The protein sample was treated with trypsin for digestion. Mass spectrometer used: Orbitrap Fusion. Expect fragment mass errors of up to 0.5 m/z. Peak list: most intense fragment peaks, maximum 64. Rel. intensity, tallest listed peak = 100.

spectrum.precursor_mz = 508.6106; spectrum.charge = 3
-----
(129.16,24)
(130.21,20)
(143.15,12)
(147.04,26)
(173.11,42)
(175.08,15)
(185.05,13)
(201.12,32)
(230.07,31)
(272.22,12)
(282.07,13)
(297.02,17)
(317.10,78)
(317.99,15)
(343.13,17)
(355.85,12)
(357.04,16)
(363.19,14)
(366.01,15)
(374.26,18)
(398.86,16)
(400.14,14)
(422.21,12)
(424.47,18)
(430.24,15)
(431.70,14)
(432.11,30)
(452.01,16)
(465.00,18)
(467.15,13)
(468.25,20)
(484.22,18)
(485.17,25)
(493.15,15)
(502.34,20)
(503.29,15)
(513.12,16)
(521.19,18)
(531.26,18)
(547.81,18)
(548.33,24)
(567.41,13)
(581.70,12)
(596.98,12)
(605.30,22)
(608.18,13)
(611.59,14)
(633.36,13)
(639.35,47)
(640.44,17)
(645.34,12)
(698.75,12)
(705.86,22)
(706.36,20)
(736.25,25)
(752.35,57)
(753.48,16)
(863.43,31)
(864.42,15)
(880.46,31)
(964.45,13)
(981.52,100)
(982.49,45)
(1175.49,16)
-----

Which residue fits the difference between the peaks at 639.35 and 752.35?
Here the gap is 113.00, a match for leucine or isoleucine (L/I) with its residue mass of 113.08.

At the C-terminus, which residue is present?
It is lysine (K).

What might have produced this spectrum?
1) ISNDITQLHQQVK (99%)

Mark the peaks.
981.52 -> y8 | 752.35 -> y6 | 639.35 -> y5 | 982.49 -> y8 isotope | 173.11 -> a2 | 201.12 -> b2 | 863.43 -> y7-NH3 | 880.46 -> y7 | 147.04 -> y1 | 705.86 -> y12++ | 605.30 -> y10++ | 502.34 -> y4 | 547.81 -> y9++ | 374.26 -> y3 | 484.22 -> y4-H2O | 640.44 -> y5 isotope | 753.48 -> y6 isotope | 430.24 -> b4 | 864.42 -> y7-NH3 isotope | 964.45 -> y8-NH3

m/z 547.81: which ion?
The peak at m/z 547.81 is assigned to y9++, which represents the last 9 residues (ITQLHQQVK), charge 2+.